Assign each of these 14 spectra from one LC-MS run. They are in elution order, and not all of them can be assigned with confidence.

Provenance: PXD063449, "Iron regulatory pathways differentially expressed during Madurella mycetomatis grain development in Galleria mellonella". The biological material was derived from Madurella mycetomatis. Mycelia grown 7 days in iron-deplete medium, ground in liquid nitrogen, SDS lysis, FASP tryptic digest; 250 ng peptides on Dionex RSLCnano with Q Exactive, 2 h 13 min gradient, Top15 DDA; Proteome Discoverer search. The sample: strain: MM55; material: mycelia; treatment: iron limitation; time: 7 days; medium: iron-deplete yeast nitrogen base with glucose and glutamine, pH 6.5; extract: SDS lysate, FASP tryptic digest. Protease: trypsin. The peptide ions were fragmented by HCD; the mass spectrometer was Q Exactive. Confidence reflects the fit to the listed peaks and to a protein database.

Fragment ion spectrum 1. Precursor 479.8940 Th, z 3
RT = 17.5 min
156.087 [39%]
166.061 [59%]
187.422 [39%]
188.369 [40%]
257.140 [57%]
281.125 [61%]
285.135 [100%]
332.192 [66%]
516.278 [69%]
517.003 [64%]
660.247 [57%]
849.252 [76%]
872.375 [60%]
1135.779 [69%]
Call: FHAEHYHPSNAK
How sure: leaning, 75%
Not ruled out: none in contention
What each peak is: a2 at 257.140; b2 at 285.135; y3 at 332.192; y5 at 516.278

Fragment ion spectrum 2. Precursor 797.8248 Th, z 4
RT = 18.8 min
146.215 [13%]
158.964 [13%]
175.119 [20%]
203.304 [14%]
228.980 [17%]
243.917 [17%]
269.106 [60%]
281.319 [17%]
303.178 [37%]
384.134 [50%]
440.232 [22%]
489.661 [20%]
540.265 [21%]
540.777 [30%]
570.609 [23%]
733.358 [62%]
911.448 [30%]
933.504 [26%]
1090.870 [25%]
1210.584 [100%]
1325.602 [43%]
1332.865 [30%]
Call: no reliable match

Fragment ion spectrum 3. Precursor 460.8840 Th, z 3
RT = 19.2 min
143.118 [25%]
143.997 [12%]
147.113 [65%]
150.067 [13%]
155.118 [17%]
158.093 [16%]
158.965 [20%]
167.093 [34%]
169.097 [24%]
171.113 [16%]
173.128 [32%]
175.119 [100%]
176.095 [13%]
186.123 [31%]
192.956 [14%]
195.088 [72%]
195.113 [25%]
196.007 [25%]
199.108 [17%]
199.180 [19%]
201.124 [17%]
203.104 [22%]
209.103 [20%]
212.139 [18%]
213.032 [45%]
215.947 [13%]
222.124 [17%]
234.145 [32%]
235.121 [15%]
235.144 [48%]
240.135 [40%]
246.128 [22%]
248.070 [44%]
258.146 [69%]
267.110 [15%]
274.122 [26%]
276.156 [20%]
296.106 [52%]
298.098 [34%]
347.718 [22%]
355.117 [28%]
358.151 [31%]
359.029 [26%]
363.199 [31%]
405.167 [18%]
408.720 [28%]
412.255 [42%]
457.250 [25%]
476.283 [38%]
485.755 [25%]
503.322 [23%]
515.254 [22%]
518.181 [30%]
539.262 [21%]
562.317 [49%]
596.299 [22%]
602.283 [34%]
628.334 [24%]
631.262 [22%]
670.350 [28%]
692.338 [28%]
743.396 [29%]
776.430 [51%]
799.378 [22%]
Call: SC[+57.0215]YGHC[+57.0215]LKVEK
How sure: fairly confident, 95%
Not ruled out: none in contention
Mods: carbamidomethylation on C2 and carbamidomethylation on C6; Molecular formula: C58H93N17O18S2; Source protein: Peptidyl-tRNA hydrolase (MMYC01_202384, A0A175W8Y0); Organism: Madurella mycetomatis
What each peak is: y1 at 147.113; b2 at 248.070; y2-H2O at 258.146; y2 at 276.156; y7++ at 457.250; y8++ at 485.755; y4 at 503.322; y6 at 776.430

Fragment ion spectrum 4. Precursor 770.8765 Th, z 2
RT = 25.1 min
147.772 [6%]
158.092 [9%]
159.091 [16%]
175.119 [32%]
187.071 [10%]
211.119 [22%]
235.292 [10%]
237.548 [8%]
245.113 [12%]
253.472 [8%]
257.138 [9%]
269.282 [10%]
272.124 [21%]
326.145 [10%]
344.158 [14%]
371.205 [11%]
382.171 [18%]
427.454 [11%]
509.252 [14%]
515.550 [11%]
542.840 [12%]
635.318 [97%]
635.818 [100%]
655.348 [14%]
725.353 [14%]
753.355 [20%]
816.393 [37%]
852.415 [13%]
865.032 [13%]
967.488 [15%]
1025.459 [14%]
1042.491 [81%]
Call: GVDARPEPTAWGER
How sure: leaning, 80%
Not ruled out: none in contention
What each peak is: y1-NH3 at 158.092; imm. W at 159.091; y1 at 175.119; internal DA at 187.071; b3 at 272.124; y3-NH3 at 344.158; y11++ at 635.318; y11++ iso1 at 635.818; b7 at 725.353; y7 at 816.393; y9-NH3 at 1025.459; y9 at 1042.491

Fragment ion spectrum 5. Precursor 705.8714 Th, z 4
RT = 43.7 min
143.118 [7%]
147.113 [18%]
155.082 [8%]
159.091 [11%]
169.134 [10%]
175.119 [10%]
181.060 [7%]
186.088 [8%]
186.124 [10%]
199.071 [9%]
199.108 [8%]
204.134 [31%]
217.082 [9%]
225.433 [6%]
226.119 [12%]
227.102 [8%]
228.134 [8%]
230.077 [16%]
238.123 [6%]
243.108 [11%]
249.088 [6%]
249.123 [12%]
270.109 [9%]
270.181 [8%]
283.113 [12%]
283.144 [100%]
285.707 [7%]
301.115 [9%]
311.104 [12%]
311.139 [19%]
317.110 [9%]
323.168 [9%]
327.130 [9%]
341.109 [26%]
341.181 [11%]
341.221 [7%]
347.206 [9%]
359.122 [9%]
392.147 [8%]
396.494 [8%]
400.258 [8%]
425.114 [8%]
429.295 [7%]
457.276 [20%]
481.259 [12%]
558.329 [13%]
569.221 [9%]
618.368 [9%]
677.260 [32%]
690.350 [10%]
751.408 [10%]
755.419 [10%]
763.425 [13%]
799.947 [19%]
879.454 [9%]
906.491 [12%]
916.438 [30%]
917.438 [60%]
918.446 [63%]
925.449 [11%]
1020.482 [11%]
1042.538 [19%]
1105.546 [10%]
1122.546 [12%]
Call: no peptide assigned

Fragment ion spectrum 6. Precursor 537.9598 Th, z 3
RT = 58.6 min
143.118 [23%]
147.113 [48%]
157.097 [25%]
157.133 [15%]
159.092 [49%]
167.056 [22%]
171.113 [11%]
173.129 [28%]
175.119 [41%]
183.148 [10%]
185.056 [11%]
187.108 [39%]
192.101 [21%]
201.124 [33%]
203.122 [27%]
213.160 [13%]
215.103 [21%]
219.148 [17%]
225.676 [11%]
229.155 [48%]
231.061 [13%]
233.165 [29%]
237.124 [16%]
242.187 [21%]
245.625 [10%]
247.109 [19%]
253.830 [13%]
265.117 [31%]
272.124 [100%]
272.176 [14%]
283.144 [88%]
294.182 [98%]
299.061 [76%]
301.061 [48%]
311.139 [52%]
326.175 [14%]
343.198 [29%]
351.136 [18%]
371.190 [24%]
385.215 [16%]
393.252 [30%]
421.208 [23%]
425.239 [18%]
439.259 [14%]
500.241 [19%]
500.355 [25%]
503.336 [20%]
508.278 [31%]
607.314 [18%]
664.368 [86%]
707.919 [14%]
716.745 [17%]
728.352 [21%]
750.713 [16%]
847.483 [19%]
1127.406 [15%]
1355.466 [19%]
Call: LKYTVDDLGVDVFK
How sure: fairly confident, 90%
Not ruled out: none in contention
Mods: none; Molecular formula: C75H118N16O23; Source protein: Sulfite reductase [NADPH] subunit beta (MMYC01_205688, A0A175W523); Organism: Madurella mycetomatis
What each peak is: y1 at 147.113; b2 at 242.187; y2 at 294.182; y3 at 393.252; y4 at 508.278; y6 at 664.368

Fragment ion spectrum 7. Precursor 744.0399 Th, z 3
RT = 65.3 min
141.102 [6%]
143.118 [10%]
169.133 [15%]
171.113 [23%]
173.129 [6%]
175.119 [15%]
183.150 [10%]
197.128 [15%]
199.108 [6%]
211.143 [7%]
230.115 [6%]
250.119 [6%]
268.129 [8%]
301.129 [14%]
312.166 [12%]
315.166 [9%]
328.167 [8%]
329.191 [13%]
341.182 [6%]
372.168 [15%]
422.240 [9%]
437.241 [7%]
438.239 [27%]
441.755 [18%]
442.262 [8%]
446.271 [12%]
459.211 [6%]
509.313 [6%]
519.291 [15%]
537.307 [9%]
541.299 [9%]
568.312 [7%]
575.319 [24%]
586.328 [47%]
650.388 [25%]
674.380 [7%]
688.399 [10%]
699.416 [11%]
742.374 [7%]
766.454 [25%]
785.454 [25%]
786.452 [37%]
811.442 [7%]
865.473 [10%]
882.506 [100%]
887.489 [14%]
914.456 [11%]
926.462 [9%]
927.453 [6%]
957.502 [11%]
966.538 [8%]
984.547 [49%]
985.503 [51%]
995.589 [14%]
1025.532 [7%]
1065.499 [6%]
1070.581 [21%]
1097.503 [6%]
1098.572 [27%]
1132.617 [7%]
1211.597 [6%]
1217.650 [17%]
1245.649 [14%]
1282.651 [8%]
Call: VAAPVMMTFAADVDHVTQQAK
How sure: fairly confident, 90%
Not ruled out: none in contention
Mods: none; Molecular formula: C97H156N26O30S2; Source protein: Translocase of outer membrane 40 kDa subunit (MMYC01_203644, A0A175W4U9); Organism: Madurella mycetomatis
What each peak is: a2 at 143.118; b2 at 171.113; y5 at 575.319; y6 at 674.380; y7 at 811.442; y8 at 926.462; y9 at 1025.532; y11 at 1211.597; y12 at 1282.651
Probably co-isolated: GTSNLLLPPDKVLPPIETAVR [z=3] - y1 at 175.119; y4 at 446.271; y6 at 688.399; y7 at 785.454; y8 at 882.506; y9 at 995.589

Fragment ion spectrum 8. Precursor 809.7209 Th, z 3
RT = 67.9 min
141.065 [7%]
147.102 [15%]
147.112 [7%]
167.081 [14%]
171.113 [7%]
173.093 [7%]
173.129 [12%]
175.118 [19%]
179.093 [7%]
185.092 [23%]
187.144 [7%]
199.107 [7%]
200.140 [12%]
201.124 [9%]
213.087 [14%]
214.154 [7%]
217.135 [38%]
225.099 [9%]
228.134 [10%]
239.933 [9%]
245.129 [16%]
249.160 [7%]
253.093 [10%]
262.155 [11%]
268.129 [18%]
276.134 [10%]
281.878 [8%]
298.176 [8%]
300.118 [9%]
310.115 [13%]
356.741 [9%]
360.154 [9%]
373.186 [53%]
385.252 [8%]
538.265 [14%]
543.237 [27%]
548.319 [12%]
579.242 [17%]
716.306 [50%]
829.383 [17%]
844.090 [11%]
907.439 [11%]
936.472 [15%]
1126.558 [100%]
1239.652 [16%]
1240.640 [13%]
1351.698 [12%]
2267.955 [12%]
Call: ASDPSTAADPFQLPSLIHGDMEK
How sure: fairly confident, 90%
Not ruled out: none in contention
Mods: none; Molecular formula: C105H163N27O37S; Source protein: 37S ribosomal protein mrp21, mitochondrial (MMYC01_203537, A0A175WCM4); Organism: Madurella mycetomatis
What each peak is: b2-H2O at 141.065; y1 at 147.112; internal LPS at 298.176; internal SDP at 300.118; internal HGD at 310.115; internal DPF at 360.154; internal PFQ at 373.186; internal PSTAAD at 543.237; internal PSLIH at 548.319; y5 at 579.242; y6 at 716.306; y7 at 829.383; y10 at 1126.558; y11 at 1239.652

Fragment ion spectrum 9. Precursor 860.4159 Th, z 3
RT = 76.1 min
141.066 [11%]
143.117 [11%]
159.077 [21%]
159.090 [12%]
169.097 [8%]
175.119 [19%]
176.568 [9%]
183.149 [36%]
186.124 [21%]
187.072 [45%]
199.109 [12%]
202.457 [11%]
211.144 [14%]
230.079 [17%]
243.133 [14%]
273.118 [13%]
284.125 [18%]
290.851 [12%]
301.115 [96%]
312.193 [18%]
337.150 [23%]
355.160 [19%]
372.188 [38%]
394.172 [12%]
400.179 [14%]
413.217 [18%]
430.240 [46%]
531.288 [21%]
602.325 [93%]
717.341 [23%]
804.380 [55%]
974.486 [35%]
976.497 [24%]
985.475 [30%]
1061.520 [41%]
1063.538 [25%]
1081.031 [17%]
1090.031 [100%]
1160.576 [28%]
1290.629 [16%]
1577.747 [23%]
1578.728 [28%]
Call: none found

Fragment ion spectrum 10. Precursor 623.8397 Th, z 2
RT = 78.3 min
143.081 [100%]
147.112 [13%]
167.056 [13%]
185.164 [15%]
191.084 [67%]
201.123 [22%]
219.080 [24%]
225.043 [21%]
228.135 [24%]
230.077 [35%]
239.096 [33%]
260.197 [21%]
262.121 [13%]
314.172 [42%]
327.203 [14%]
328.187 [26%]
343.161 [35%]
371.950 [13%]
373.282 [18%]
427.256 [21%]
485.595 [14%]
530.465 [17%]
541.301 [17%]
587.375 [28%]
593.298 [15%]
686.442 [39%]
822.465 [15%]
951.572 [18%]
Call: SMDNLVVDLLK
How sure: fairly confident, 95%
Not ruled out: none in contention
Mods: none; Molecular formula: C54H95N13O18S; Source protein: mRNA-decapping enzyme 1B (MMYC01_204425, A0A175W732); Organism: Madurella mycetomatis
What each peak is: y1 at 147.112; a2 at 191.084; b2 at 219.080; y2 at 260.197; internal VVD at 314.172; internal NLV at 327.203; internal VDL at 328.187; internal DNL at 343.161; y3 at 373.282; internal LVVD at 427.256; y5 at 587.375; y6 at 686.442

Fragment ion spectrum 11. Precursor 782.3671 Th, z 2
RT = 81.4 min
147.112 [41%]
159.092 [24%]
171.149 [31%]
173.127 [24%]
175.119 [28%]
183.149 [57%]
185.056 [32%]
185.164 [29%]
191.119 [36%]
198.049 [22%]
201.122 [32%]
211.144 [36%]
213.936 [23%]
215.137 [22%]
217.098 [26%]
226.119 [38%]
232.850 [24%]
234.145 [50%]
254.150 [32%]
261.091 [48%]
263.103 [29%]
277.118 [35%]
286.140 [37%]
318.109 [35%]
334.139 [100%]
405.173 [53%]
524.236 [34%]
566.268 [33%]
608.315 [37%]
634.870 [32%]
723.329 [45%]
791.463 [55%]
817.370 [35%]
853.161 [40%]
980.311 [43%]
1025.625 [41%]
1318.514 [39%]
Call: no confident match

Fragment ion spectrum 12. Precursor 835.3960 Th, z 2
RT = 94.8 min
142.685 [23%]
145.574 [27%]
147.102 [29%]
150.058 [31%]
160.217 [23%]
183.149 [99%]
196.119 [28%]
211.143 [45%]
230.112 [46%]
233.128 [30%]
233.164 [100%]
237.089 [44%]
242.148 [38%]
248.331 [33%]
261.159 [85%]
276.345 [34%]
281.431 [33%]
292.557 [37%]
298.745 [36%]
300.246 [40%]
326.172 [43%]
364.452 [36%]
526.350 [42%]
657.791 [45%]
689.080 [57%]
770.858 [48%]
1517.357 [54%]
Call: unknown

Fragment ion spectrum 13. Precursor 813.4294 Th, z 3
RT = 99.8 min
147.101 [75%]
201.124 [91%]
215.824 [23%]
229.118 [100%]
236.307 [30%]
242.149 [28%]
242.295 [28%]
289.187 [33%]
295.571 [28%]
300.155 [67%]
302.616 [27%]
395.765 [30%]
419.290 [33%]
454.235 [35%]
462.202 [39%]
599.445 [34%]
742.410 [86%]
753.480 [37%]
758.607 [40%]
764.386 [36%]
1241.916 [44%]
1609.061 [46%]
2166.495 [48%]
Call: DIAINLQTIIDDAAQTPIQDAAK
How sure: tentative, 60%
Not ruled out: none in contention
What each peak is: a2 at 201.124; b2 at 229.118; y3 at 289.187; b3 at 300.155; y7 at 742.410

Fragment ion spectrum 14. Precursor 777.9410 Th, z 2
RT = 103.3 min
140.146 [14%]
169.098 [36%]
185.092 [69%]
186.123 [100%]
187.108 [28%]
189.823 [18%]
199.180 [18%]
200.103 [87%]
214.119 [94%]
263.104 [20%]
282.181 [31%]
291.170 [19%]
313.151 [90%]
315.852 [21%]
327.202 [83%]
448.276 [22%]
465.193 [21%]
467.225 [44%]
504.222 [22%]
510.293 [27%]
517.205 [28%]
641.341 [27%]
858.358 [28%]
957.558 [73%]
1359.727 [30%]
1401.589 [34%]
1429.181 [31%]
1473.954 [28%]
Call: [+42.0106]-AAQATLPALLDSLTK
How sure: fairly confident, 90%
Not ruled out: none in contention
Mods: acetylation on the N-terminus; Molecular formula: C69H119N17O23; Source protein: U3 small nucleolar ribonucleoprotein LCP5 (MMYC01_205881, A0A175W639); Organism: Madurella mycetomatis
What each peak is: b2 at 185.092; internal LPA at 282.181; b3 at 313.151; y4 at 448.276; b5-H2O at 467.225; internal PALLD at 510.293; y9 at 957.558